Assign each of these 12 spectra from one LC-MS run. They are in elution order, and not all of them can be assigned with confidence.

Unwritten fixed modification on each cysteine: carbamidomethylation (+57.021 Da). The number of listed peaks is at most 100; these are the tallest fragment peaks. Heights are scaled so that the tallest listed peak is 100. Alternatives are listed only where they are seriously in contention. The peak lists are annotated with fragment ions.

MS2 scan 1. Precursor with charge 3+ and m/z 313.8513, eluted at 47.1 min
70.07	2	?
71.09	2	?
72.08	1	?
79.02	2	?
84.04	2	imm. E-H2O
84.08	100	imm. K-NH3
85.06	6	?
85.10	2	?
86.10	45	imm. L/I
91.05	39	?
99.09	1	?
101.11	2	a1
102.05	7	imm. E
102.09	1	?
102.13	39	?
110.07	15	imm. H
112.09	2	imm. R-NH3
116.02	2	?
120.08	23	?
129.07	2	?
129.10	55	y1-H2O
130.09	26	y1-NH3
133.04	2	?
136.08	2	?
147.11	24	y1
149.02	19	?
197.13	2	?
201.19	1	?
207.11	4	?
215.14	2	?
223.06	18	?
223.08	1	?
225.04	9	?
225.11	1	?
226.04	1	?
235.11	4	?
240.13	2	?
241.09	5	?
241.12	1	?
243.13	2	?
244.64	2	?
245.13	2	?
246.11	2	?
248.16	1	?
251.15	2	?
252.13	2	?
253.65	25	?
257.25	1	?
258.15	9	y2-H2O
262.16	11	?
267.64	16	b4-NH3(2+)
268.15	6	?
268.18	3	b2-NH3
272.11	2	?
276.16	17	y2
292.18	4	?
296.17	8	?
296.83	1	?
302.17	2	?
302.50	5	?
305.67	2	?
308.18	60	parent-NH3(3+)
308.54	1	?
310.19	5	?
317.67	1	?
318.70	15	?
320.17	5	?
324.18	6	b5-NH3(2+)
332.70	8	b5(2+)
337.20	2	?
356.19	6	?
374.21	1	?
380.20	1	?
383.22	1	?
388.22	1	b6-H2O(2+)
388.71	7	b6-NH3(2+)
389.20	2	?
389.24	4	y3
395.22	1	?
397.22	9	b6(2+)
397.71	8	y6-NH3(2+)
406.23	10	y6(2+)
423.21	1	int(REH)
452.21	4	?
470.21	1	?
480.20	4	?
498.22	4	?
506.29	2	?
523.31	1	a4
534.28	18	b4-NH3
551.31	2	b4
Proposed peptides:
1. KREHLEK, 85%
2. another sequence or form, 15%

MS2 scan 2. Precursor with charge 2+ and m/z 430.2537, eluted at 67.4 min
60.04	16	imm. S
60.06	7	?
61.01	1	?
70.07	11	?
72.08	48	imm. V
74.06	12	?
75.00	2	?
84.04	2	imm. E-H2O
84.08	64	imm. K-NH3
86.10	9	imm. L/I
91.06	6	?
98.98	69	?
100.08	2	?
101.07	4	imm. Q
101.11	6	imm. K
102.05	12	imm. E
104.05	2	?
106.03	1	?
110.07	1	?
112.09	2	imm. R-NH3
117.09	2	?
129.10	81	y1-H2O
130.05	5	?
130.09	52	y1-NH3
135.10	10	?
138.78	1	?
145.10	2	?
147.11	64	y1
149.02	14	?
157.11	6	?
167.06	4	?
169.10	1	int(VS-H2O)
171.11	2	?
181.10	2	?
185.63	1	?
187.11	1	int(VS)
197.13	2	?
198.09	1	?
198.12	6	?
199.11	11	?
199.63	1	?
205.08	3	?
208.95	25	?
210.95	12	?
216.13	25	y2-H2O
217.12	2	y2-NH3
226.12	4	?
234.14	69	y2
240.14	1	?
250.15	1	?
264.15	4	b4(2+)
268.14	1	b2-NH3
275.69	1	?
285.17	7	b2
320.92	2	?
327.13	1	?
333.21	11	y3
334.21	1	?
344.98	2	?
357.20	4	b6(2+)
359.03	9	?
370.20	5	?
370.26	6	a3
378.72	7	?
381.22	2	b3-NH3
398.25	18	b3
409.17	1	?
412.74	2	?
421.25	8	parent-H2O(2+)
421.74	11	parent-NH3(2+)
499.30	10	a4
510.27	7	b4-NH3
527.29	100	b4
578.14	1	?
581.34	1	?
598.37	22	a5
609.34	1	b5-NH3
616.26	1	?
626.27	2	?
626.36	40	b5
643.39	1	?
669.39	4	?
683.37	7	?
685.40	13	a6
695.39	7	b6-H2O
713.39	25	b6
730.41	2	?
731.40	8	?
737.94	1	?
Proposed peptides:
1. RQLEVSK, 98%

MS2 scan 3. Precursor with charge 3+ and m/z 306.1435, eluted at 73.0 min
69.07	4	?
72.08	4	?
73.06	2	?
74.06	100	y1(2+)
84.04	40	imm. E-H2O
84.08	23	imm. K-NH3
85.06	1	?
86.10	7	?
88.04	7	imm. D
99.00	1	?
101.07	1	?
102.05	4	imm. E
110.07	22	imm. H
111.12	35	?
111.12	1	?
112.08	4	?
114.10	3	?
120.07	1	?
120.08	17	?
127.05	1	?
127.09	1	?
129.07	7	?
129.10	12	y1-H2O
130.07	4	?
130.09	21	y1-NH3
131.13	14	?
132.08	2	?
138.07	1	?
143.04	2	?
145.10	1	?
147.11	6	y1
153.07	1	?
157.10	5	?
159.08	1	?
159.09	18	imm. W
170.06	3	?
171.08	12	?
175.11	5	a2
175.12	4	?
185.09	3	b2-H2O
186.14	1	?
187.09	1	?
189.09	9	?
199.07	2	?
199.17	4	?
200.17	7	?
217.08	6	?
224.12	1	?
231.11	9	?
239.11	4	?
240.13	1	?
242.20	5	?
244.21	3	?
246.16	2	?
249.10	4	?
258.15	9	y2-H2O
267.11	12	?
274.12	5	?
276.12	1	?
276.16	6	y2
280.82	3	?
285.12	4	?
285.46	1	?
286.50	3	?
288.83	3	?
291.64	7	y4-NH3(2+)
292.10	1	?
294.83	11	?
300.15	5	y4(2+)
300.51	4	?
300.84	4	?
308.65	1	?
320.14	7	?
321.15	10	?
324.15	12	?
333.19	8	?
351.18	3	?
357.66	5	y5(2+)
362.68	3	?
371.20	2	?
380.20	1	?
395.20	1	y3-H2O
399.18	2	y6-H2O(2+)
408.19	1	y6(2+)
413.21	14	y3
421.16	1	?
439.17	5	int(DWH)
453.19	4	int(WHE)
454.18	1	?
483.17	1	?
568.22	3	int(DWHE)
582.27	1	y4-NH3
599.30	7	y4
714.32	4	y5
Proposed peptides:
1. TTDWHEK, 99%

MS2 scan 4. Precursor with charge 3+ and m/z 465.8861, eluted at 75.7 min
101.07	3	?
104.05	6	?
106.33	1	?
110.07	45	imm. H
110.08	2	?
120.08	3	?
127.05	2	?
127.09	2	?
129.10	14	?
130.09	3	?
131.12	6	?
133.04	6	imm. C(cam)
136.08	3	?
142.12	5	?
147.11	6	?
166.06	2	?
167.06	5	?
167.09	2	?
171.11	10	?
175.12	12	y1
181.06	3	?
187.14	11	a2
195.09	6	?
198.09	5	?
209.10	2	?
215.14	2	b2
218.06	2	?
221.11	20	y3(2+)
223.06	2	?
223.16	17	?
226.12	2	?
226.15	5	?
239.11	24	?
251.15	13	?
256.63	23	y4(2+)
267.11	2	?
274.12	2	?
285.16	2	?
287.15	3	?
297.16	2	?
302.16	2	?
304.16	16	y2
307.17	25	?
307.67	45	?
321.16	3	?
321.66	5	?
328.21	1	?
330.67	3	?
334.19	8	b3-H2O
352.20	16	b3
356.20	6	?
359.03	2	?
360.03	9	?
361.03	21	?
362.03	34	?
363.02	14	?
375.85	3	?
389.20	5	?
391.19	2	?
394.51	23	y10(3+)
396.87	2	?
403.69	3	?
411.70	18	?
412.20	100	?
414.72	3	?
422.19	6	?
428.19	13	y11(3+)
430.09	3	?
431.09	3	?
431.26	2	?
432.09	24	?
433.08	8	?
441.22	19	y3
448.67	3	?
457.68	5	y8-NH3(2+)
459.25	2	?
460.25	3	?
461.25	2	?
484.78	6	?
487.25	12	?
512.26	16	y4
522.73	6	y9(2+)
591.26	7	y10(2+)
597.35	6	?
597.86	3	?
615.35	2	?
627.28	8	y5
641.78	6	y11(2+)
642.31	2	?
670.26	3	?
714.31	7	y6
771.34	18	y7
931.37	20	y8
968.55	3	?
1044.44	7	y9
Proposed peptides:
1. ITHICGSDAHER, 99%

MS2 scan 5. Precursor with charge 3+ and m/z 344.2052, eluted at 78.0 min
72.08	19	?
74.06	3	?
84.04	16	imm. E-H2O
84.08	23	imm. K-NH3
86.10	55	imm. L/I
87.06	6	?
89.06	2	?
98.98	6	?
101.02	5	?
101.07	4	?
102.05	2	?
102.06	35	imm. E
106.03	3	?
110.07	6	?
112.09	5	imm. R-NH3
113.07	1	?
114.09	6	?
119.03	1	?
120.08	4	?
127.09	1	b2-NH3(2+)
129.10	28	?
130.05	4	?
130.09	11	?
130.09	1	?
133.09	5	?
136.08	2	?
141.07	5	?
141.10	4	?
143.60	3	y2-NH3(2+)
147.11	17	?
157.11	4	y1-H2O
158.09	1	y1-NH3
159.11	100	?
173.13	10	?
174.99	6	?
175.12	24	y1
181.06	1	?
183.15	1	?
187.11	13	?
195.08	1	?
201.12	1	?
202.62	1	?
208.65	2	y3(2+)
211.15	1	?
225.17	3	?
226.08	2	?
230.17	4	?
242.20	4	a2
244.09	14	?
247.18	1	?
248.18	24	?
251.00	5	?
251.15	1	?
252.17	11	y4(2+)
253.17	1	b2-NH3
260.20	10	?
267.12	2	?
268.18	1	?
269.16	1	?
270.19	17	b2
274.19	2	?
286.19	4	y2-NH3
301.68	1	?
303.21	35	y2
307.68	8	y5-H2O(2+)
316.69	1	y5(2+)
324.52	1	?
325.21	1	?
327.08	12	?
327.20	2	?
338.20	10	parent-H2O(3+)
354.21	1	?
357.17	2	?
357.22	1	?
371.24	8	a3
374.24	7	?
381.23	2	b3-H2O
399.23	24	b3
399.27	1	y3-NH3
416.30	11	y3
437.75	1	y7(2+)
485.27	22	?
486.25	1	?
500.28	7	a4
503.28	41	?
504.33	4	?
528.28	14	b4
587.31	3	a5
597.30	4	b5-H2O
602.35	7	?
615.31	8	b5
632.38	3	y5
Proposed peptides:
1. RLEESIKR, 99%

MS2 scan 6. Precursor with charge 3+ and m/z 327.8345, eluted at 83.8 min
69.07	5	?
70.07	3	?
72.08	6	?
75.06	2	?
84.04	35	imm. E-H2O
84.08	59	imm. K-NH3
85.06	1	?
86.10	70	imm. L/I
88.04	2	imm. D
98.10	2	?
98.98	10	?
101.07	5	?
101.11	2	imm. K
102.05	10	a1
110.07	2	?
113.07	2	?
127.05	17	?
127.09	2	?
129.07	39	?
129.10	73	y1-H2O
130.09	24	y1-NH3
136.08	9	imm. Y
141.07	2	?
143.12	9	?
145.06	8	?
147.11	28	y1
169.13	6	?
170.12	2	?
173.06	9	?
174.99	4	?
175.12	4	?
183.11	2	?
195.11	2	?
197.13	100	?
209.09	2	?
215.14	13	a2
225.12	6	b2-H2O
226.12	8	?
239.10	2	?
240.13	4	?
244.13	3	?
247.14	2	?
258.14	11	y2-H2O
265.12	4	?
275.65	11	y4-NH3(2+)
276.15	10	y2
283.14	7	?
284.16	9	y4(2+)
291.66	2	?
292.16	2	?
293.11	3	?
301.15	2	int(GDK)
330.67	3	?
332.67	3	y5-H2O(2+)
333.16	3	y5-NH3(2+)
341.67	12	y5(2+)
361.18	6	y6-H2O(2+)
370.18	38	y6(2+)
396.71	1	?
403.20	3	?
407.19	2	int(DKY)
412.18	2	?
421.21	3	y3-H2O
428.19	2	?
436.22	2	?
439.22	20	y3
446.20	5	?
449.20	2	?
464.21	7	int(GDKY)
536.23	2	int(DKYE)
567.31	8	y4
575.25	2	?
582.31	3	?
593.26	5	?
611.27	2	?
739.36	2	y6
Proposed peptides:
1. EIGDKYEK, 99%

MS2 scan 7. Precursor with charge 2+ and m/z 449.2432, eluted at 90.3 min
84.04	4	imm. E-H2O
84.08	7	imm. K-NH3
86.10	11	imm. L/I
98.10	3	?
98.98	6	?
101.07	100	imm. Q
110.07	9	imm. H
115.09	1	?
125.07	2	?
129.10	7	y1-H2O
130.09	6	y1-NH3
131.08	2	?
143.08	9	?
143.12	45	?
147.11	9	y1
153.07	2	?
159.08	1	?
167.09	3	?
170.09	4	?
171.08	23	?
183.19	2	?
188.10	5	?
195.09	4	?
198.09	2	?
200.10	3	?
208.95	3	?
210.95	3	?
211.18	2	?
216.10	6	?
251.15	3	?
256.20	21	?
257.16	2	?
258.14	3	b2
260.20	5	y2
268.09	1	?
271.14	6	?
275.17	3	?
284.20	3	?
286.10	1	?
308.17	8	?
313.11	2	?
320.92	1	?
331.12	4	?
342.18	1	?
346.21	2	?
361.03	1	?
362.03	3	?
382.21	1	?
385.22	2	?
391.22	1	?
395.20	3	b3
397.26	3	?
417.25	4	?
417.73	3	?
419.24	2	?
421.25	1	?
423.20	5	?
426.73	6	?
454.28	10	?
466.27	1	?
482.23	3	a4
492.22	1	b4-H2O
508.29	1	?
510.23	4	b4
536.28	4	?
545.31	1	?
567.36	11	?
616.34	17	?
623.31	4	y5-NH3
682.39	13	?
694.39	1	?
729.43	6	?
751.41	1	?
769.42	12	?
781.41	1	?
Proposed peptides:
1. KEHDQIK, 90%

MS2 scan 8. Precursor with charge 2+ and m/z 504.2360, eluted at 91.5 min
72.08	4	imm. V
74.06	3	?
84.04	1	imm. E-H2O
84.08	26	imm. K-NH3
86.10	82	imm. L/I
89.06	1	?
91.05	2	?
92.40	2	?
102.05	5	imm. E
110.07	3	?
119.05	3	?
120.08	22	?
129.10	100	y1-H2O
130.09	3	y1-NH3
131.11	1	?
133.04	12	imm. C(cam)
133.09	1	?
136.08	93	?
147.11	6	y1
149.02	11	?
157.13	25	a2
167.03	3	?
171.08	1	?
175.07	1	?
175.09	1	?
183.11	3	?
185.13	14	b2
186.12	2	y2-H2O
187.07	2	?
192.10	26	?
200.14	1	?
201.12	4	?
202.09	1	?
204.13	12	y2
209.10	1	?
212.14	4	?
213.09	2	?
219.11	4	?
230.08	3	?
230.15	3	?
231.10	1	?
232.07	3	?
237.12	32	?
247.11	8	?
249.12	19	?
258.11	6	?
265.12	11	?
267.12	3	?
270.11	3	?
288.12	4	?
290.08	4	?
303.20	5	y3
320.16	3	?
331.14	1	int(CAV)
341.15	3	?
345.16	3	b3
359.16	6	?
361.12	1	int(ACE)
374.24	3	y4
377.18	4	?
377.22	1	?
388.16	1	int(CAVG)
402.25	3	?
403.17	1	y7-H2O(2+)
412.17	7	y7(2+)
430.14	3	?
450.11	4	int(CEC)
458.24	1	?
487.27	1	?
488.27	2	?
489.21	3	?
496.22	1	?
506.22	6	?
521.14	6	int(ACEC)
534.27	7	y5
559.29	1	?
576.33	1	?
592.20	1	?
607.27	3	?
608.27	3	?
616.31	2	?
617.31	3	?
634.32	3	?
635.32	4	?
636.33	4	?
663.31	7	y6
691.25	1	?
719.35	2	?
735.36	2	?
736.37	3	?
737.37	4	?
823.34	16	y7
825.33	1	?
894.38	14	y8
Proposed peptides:
1. IACECAVGK, 99%

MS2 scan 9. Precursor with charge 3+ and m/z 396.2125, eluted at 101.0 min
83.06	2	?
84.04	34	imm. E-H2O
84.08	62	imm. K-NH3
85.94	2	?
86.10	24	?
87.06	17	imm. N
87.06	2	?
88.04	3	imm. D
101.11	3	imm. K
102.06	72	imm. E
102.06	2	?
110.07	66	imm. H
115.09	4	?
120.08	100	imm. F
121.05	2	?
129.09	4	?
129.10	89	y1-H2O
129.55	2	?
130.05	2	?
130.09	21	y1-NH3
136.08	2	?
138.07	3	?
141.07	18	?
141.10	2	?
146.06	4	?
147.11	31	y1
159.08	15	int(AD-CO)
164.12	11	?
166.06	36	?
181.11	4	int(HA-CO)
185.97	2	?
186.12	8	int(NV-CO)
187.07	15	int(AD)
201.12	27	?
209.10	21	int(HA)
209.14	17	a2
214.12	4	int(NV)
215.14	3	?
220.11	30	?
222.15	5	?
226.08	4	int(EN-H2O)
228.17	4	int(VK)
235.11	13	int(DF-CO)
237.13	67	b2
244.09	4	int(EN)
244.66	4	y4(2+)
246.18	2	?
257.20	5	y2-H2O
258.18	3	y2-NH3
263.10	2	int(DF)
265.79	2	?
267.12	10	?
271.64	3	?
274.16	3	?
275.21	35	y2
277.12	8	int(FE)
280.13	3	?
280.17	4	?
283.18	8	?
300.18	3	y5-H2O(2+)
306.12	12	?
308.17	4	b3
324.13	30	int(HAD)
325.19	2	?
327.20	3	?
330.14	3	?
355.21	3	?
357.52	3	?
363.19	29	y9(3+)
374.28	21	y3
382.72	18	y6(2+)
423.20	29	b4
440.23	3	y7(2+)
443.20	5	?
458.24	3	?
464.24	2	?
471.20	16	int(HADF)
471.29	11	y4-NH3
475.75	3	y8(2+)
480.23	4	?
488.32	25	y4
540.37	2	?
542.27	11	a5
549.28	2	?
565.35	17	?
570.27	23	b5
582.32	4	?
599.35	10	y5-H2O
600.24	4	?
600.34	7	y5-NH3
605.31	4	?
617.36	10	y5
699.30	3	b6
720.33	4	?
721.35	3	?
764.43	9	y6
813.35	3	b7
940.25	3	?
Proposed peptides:
1. VHADFENVKK, 99%

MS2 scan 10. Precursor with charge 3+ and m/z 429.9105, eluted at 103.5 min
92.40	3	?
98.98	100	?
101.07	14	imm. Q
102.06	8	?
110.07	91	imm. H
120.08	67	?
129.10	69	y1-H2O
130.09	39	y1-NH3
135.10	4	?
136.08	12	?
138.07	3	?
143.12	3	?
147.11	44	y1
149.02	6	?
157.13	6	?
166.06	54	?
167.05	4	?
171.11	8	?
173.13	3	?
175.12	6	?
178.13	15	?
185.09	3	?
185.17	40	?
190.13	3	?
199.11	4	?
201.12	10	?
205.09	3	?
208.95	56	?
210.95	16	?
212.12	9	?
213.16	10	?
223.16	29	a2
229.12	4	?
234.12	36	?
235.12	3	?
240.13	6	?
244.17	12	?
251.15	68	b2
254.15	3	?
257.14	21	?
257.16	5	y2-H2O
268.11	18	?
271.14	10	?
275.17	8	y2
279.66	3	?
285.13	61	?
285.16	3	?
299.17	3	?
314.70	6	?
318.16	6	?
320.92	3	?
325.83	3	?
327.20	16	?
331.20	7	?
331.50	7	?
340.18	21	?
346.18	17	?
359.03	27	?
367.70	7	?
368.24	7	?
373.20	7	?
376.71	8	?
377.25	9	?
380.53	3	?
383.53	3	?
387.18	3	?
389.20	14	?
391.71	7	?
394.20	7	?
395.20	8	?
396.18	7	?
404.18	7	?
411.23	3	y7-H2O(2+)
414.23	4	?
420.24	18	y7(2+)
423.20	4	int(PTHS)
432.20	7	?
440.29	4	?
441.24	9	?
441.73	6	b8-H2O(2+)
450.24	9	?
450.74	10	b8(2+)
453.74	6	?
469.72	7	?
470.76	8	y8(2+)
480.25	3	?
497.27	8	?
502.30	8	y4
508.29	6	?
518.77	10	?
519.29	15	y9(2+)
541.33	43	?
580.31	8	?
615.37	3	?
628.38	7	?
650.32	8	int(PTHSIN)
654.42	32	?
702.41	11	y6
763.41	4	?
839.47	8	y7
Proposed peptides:
1. LHPTHSINIQK, 50%
2. LHPTHSLNIQK, 50%
Leucine and isoleucine cannot be told apart here.

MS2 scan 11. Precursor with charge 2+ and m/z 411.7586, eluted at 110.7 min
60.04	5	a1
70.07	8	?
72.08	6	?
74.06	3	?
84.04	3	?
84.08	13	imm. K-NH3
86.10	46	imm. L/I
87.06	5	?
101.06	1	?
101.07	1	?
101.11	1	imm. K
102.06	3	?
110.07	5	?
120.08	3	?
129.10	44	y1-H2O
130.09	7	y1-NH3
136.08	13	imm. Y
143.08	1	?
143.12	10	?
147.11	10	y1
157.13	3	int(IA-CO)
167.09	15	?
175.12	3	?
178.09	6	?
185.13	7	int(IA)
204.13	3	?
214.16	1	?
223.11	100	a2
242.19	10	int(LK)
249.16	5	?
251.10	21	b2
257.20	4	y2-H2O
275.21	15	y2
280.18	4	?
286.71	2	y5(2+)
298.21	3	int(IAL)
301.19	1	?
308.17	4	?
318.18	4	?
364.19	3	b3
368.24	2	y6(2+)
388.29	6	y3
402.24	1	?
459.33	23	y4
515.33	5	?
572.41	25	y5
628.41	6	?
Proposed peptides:
1. SYIALKK, 99%

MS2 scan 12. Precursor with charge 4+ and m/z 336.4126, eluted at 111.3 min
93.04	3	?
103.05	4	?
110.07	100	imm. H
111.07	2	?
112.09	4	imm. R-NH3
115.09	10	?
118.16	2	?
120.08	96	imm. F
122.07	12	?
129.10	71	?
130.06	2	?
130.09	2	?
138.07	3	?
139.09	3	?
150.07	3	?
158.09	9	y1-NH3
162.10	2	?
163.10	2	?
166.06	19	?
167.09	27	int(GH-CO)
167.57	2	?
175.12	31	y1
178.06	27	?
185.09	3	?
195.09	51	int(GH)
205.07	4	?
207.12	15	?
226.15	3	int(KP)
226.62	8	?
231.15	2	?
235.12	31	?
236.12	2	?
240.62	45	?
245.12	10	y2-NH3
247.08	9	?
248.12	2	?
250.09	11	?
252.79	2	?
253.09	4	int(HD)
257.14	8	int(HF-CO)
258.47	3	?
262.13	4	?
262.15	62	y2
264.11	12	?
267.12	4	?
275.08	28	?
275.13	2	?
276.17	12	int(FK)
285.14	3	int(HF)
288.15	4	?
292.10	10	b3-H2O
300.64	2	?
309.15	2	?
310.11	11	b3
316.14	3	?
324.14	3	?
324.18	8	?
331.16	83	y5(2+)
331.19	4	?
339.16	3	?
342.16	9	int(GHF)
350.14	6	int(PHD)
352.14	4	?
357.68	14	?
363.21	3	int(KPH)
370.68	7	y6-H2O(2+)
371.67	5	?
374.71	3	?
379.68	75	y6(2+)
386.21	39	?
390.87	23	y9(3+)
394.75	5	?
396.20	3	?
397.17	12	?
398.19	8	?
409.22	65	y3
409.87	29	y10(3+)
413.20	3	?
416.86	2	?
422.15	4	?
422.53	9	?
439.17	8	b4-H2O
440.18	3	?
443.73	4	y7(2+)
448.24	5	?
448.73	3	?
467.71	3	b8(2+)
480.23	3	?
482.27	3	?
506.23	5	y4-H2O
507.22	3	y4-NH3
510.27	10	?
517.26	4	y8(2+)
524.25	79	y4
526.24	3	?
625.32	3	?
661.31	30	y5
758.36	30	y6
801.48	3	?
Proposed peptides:
1. DGHFKPHDFSR, 99%

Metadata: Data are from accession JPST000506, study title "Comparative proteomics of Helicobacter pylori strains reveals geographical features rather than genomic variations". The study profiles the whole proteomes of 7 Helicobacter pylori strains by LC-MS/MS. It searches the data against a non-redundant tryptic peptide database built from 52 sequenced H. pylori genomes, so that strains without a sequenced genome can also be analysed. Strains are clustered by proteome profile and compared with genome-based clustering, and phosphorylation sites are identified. Sample conditions: organism: Helicobacter pylori. Enzyme used for proteolysis: trypsin.